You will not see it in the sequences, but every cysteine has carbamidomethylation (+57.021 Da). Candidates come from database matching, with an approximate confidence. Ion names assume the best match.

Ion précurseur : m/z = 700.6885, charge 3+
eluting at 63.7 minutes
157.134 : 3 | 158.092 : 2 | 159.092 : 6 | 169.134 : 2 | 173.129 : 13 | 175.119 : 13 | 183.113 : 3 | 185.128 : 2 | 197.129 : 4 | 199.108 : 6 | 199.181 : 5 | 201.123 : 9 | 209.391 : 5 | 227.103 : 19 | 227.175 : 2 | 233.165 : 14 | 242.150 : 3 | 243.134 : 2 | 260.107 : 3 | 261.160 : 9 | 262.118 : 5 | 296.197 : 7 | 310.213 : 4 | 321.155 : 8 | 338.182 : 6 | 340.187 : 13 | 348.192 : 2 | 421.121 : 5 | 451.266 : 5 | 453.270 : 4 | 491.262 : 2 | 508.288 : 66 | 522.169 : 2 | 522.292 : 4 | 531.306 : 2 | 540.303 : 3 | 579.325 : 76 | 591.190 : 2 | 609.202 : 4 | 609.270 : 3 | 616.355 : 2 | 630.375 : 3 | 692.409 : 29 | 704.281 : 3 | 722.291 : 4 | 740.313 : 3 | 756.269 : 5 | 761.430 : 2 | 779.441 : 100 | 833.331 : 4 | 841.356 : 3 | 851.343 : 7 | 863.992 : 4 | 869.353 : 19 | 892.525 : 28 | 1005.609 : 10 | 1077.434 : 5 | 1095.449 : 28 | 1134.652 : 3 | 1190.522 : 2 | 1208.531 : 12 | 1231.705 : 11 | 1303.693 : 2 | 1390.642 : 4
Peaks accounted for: y7 at 779.441; y5 at 579.325; y4 at 508.288; y6 at 692.409; b9 at 1095.449; y8 at 892.525; b7 at 869.353; internal EP at 227.103; a2 at 233.165; internal PEL at 340.187; internal IS-28 at 173.129; y1 at 175.119; b10 at 1208.531; y11 at 1231.705; y9 at 1005.609; internal IS at 201.123; b2 at 261.160; y2-17 at 321.155; b7-18 at 851.343; y2 at 338.182; internal EP-28 at 199.108; internal LI-28 at 199.181; internal CME at 421.121; y3 at 451.266; b9-18 at 1077.434; b12-18 at 1390.642; internal PELI at 453.270; b6 at 740.313; internal PELIS at 540.303; internal IS-18 at 183.113; a7 at 841.356; b5 at 609.270; internal IAG at 242.150; y10 at 1134.652; internal IA-28 at 157.134; internal IA at 185.128; internal EL at 243.134; b3 at 348.192; internal LI at 227.175; y7-18 at 761.430; internal TCME at 522.169; y4-17 at 491.262; b10-18 at 1190.522; y11^2 at 616.355; y1-17 at 158.092
Best candidate: IFSTCMEPELISIAGIYR 99%
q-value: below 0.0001 | From protein: Probable septum site-determining protein MinC (minC, Q0KFI3) | Protein positions: 221-238 | Species: Cupriavidus necator | Observed mass: 2099.044 Da | Residues the ladder does not order: I1-F2, T4-C5

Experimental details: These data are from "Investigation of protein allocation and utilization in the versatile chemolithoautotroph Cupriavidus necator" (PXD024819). Sample species: Cupriavidus necator H16. Conditions of this sample: strain: H16 (DSM 428); genome: GCA_000009285.2; material: whole cells; setting: chemostat steady state; medium: minimal medium, ammonium limitation (fructose carbon source); dilution rate: 0.20 per hour. Protease used: trypsin. Setup: Q Exactive HF, HCD.